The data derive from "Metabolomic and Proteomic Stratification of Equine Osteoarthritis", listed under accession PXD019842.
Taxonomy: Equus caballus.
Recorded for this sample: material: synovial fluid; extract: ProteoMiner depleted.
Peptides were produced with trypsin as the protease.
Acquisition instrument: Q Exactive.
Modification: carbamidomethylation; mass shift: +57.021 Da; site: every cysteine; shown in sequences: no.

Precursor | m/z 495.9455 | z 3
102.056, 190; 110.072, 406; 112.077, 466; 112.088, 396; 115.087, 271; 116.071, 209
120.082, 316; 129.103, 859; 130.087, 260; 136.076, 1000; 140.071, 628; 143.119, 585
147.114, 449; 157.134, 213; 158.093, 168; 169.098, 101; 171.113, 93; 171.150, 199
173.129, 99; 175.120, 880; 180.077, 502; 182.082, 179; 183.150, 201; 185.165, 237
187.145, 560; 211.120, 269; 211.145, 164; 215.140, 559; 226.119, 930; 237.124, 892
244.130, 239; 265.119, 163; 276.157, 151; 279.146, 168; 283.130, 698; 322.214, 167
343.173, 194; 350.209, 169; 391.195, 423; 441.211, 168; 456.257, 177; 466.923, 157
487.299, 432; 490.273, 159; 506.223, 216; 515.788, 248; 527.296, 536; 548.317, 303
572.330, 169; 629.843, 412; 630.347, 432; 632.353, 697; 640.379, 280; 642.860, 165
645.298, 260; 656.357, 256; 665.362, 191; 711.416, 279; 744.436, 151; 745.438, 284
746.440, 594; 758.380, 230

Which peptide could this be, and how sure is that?
ARDLALAIRDSER [near certain, 99%]

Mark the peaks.
102.056: Imm-E | 112.088: Imm-R-NH3 | 158.093: y1-NH3 | 175.120: y1 | 211.120: b2-NH3 | 343.173: b3 | 391.195: y3 | 456.257: b4 | 490.273: precursor-NH3+++ | 506.223: y4 | 515.788: y9++ | 527.296: b5 | 548.317: b10++ | 572.330: y10++ | 629.843: y11++ | 630.347: y11++ isotope | 640.379: b6 | 645.298: y5-NH3 | 656.357: b12++ | 711.416: b7 | 758.380: y6-NH3

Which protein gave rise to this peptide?
Macrophage-capping protein (CAPG, A0A3Q2H7R9), residues 296 to 308.

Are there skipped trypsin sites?
Yes: after R2 and R9 (2 in all).

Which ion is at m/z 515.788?
At m/z 515.788: y9++, corresponding to the last 9 residues (ALAIRDSER), charge 2+.